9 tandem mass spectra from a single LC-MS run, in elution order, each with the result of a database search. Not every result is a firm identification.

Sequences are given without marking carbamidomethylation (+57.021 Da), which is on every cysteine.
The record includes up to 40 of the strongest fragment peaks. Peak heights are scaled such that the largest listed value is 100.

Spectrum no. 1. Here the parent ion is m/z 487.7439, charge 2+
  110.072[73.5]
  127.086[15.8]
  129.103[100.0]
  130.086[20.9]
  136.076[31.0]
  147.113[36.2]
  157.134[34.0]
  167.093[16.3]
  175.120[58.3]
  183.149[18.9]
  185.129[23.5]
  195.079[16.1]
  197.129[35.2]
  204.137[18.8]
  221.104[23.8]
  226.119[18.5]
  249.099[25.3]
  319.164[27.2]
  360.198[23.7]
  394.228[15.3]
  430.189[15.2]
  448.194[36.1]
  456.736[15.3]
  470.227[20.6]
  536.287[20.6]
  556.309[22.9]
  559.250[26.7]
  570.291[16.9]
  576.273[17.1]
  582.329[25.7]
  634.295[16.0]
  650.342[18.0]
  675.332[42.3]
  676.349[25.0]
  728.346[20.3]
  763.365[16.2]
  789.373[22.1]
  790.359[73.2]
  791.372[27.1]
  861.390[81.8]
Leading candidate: IADVQEGDK
Certainty: good
Modified residues: none | Backbone bonds with an ion: 5 of 8
Assignments:
  110.072[73.5] [n/a]
  127.086[15.8] [n/a]
  129.103[100.0] [y1-18]
  130.086[20.9] [y1-17]
  136.076[31.0] [n/a]
  147.113[36.2] [y1]
  157.134[34.0] [a2]
  167.093[16.3] [n/a]
  175.120[58.3] [n/a]
  183.149[18.9] [n/a]
  185.129[23.5] [b2]
  195.079[16.1] [n/a]
  197.129[35.2] [n/a]
  204.137[18.8] [n/a]
  221.104[23.8] [n/a]
  226.119[18.5] [n/a]
  249.099[25.3] [n/a]
  319.164[27.2] [y3]
  360.198[23.7] [n/a]
  394.228[15.3] [n/a]
  430.189[15.2] [y4-18]
  448.194[36.1] [n/a]
  456.736[15.3] [n/a]
  470.227[20.6] [n/a]
  536.287[20.6] [n/a]
  556.309[22.9] [n/a]
  559.250[26.7] [n/a]
  570.291[16.9] [n/a]
  576.273[17.1] [n/a]
  582.329[25.7] [n/a]
  634.295[16.0] [n/a]
  650.342[18.0] [n/a]
  675.332[42.3] [y6]
  676.349[25.0] [n/a]
  728.346[20.3] [n/a]
  763.365[16.2] [n/a]
  789.373[22.1] [n/a]
  790.359[73.2] [y7]
  791.372[27.1] [n/a]
  861.390[81.8] [y8]

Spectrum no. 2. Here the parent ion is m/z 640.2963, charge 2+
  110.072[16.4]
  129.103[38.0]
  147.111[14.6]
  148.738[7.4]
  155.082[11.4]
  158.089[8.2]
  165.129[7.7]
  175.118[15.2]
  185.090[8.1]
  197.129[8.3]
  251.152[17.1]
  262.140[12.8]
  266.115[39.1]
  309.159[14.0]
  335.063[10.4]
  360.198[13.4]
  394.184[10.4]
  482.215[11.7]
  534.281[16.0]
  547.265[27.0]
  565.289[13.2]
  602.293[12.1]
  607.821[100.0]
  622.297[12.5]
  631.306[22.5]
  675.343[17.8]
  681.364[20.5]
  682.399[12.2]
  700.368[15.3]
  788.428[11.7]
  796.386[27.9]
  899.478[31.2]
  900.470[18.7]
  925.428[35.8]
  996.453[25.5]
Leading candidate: EGPAEDFGSKDK
Certainty: firm
Modified residues: none | Backbone bonds with an ion: 8 of 11
Assignments:
  110.072[16.4] [n/a]
  129.103[38.0] [y1-18]
  147.111[14.6] [y1]
  148.738[7.4] [n/a]
  155.082[11.4] [n/a]
  158.089[8.2] [n/a]
  165.129[7.7] [n/a]
  175.118[15.2] [n/a]
  185.090[8.1] [n/a]
  197.129[8.3] [n/a]
  251.152[17.1] [n/a]
  262.140[12.8] [y2]
  266.115[39.1] [b3-18]
  309.159[14.0] [n/a]
  335.063[10.4] [n/a]
  360.198[13.4] [n/a]
  394.184[10.4] [n/a]
  482.215[11.7] [n/a]
  534.281[16.0] [y5]
  547.265[27.0] [y10^2]
  565.289[13.2] [n/a]
  602.293[12.1] [n/a]
  607.821[100.0] [n/a]
  622.297[12.5] [n/a]
  631.306[22.5] [n/a]
  675.343[17.8] [n/a]
  681.364[20.5] [y6]
  682.399[12.2] [n/a]
  700.368[15.3] [n/a]
  788.428[11.7] [n/a]
  796.386[27.9] [y7]
  899.478[31.2] [n/a]
  900.470[18.7] [n/a]
  925.428[35.8] [y8]
  996.453[25.5] [y9]

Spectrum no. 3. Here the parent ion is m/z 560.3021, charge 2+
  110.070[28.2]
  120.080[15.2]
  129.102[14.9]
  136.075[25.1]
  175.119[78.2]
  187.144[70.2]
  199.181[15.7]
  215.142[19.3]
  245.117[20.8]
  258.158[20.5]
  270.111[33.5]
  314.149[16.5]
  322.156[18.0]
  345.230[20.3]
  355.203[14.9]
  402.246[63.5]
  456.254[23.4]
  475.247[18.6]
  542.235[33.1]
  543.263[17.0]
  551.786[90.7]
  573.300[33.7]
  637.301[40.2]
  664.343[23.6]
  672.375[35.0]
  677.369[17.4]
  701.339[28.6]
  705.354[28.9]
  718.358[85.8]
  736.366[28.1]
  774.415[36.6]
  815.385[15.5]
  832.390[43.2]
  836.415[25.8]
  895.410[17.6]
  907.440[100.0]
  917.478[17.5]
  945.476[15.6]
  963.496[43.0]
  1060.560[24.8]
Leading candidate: RGIEFDNLR
Certainty: fair
Assignments:
  110.070[28.2] [n/a]
  120.080[15.2] [immonium F]
  129.102[14.9] [n/a]
  136.075[25.1] [n/a]
  175.119[78.2] [y1]
  187.144[70.2] [n/a]
  199.181[15.7] [n/a]
  215.142[19.3] [n/a]
  245.117[20.8] [n/a]
  258.158[20.5] [n/a]
  270.111[33.5] [n/a]
  314.149[16.5] [n/a]
  322.156[18.0] [n/a]
  345.230[20.3] [n/a]
  355.203[14.9] [n/a]
  402.246[63.5] [y3]
  456.254[23.4] [b4]
  475.247[18.6] [n/a]
  542.235[33.1] [n/a]
  543.263[17.0] [n/a]
  551.786[90.7] [prec-17^2]
  573.300[33.7] [n/a]
  637.301[40.2] [n/a]
  664.343[23.6] [y5]
  672.375[35.0] [n/a]
  677.369[17.4] [n/a]
  701.339[28.6] [b6-17]
  705.354[28.9] [n/a]
  718.358[85.8] [b6]
  736.366[28.1] [n/a]
  774.415[36.6] [n/a]
  815.385[15.5] [n/a]
  832.390[43.2] [b7]
  836.415[25.8] [n/a]
  895.410[17.6] [n/a]
  907.440[100.0] [n/a]
  917.478[17.5] [n/a]
  945.476[15.6] [b8]
  963.496[43.0] [y8]
  1060.560[24.8] [n/a]

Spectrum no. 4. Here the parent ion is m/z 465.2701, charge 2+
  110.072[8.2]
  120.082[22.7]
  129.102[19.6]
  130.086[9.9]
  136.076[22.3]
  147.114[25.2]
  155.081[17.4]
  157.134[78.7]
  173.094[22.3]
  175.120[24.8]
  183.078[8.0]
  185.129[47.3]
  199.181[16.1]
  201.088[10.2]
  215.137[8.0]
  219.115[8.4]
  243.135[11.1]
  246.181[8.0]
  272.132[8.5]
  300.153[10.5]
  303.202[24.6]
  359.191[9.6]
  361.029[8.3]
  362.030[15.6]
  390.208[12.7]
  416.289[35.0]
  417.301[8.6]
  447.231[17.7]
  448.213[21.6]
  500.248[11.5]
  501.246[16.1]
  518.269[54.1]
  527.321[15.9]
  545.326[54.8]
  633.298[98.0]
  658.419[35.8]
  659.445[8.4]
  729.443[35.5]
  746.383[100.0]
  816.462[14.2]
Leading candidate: EAALELGVK
Certainty: firm
Modified residues: none | Backbone bonds with an ion: 7 of 8
Assignments:
  110.072[8.2] [n/a]
  120.082[22.7] [n/a]
  129.102[19.6] [y1-18]
  130.086[9.9] [y1-17]
  136.076[22.3] [n/a]
  147.114[25.2] [y1]
  155.081[17.4] [n/a]
  157.134[78.7] [n/a]
  173.094[22.3] [a2]
  175.120[24.8] [n/a]
  183.078[8.0] [b2-18]
  185.129[47.3] [n/a]
  199.181[16.1] [n/a]
  201.088[10.2] [b2]
  215.137[8.0] [n/a]
  219.115[8.4] [n/a]
  243.135[11.1] [n/a]
  246.181[8.0] [y2]
  272.132[8.5] [n/a]
  300.153[10.5] [n/a]
  303.202[24.6] [y3]
  359.191[9.6] [n/a]
  361.029[8.3] [n/a]
  362.030[15.6] [n/a]
  390.208[12.7] [n/a]
  416.289[35.0] [y4]
  417.301[8.6] [n/a]
  447.231[17.7] [n/a]
  448.213[21.6] [n/a]
  500.248[11.5] [n/a]
  501.246[16.1] [n/a]
  518.269[54.1] [n/a]
  527.321[15.9] [y5-18]
  545.326[54.8] [y5]
  633.298[98.0] [n/a]
  658.419[35.8] [y6]
  659.445[8.4] [n/a]
  729.443[35.5] [y7]
  746.383[100.0] [n/a]
  816.462[14.2] [n/a]

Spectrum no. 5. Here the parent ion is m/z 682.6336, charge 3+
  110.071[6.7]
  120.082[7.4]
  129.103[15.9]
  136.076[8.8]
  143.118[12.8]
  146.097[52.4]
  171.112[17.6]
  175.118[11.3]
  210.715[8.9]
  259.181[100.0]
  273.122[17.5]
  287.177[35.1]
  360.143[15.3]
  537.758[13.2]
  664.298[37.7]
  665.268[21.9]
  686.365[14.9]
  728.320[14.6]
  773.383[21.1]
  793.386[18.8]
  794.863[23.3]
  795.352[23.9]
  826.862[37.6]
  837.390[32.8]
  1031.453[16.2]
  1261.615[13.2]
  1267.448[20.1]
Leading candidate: no peptide assigned

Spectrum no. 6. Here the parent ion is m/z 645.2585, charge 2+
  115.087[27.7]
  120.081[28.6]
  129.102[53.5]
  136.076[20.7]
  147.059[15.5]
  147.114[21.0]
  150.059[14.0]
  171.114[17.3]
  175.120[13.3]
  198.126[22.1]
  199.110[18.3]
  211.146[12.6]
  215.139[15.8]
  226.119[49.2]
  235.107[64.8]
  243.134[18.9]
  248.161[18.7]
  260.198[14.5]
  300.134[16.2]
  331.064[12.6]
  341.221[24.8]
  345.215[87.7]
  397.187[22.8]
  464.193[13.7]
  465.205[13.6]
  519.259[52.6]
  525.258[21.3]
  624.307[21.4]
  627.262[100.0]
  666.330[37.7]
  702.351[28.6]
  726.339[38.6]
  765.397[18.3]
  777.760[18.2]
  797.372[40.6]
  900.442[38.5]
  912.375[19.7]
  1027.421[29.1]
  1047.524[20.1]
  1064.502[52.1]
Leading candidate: DFDDAVYCER
Certainty: good
Modified residues: only the fixed ones | Backbone bonds with an ion: 7 of 9
Assignments:
  115.087[27.7] [n/a]
  120.081[28.6] [immonium F]
  129.102[53.5] [n/a]
  136.076[20.7] [immonium Y]
  147.059[15.5] [n/a]
  147.114[21.0] [n/a]
  150.059[14.0] [n/a]
  171.114[17.3] [n/a]
  175.120[13.3] [y1]
  198.126[22.1] [n/a]
  199.110[18.3] [n/a]
  211.146[12.6] [n/a]
  215.139[15.8] [n/a]
  226.119[49.2] [n/a]
  235.107[64.8] [a2]
  243.134[18.9] [n/a]
  248.161[18.7] [n/a]
  260.198[14.5] [n/a]
  300.134[16.2] [n/a]
  331.064[12.6] [n/a]
  341.221[24.8] [n/a]
  345.215[87.7] [n/a]
  397.187[22.8] [n/a]
  464.193[13.7] [y3]
  465.205[13.6] [n/a]
  519.259[52.6] [n/a]
  525.258[21.3] [n/a]
  624.307[21.4] [n/a]
  627.262[100.0] [y4]
  666.330[37.7] [n/a]
  702.351[28.6] [n/a]
  726.339[38.6] [y5]
  765.397[18.3] [n/a]
  777.760[18.2] [n/a]
  797.372[40.6] [y6]
  900.442[38.5] [n/a]
  912.375[19.7] [y7]
  1027.421[29.1] [y8]
  1047.524[20.1] [n/a]
  1064.502[52.1] [n/a]

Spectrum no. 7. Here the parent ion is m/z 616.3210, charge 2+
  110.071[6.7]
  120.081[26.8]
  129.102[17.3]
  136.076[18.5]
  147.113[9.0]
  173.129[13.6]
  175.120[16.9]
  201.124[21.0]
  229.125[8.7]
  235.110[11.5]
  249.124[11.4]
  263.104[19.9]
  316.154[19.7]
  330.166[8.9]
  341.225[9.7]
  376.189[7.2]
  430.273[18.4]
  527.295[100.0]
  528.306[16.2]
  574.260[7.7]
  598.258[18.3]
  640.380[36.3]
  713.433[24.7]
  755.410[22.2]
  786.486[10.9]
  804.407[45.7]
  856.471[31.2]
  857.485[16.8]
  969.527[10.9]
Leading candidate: FDLTDIPPSAR
Certainty: firm
Modified residues: none | Backbone bonds with an ion: 6 of 10
Assignments:
  110.071[6.7] [n/a]
  120.081[26.8] [immonium F]
  129.102[17.3] [n/a]
  136.076[18.5] [n/a]
  147.113[9.0] [n/a]
  173.129[13.6] [n/a]
  175.120[16.9] [y1]
  201.124[21.0] [n/a]
  229.125[8.7] [n/a]
  235.110[11.5] [a2]
  249.124[11.4] [n/a]
  263.104[19.9] [b2]
  316.154[19.7] [n/a]
  330.166[8.9] [DLT internal]
  341.225[9.7] [n/a]
  376.189[7.2] [b3]
  430.273[18.4] [n/a]
  527.295[100.0] [y5]
  528.306[16.2] [n/a]
  574.260[7.7] [b5-18]
  598.258[18.3] [n/a]
  640.380[36.3] [y6]
  713.433[24.7] [n/a]
  755.410[22.2] [y7]
  786.486[10.9] [n/a]
  804.407[45.7] [n/a]
  856.471[31.2] [n/a]
  857.485[16.8] [n/a]
  969.527[10.9] [n/a]

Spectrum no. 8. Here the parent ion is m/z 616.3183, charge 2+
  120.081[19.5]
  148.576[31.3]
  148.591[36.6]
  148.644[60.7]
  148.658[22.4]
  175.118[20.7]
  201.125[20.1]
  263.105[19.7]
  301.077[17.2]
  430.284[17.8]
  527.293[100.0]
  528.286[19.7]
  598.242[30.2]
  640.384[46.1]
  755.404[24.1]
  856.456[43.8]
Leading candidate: FDLTDIPPSAR
Certainty: good
Modified residues: none | Backbone bonds with an ion: 6 of 10
Assignments:
  120.081[19.5] [immonium F]
  148.576[31.3] [n/a]
  148.591[36.6] [n/a]
  148.644[60.7] [n/a]
  148.658[22.4] [n/a]
  175.118[20.7] [y1]
  201.125[20.1] [n/a]
  263.105[19.7] [b2]
  301.077[17.2] [n/a]
  430.284[17.8] [n/a]
  527.293[100.0] [y5]
  528.286[19.7] [n/a]
  598.242[30.2] [n/a]
  640.384[46.1] [y6]
  755.404[24.1] [y7]
  856.456[43.8] [y8]

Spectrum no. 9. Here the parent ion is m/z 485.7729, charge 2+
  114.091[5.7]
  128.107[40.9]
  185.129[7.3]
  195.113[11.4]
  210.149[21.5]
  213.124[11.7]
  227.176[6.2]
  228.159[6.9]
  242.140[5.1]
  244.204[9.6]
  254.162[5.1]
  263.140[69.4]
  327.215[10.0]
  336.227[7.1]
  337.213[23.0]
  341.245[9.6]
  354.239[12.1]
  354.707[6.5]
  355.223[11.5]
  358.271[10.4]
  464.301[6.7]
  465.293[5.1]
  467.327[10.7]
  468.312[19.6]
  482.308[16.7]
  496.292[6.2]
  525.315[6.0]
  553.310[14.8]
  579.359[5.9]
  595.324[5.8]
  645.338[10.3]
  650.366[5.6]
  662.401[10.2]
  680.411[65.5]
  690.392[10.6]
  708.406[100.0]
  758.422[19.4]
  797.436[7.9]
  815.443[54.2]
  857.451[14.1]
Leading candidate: no reliable match

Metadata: Experimental condition: organism: Paraescarpia echinospica with endosymbiont; material: trophosome; setting: deep-sea cold seep. The digestion used trypsin. These spectra were measured on LTQ Orbitrap.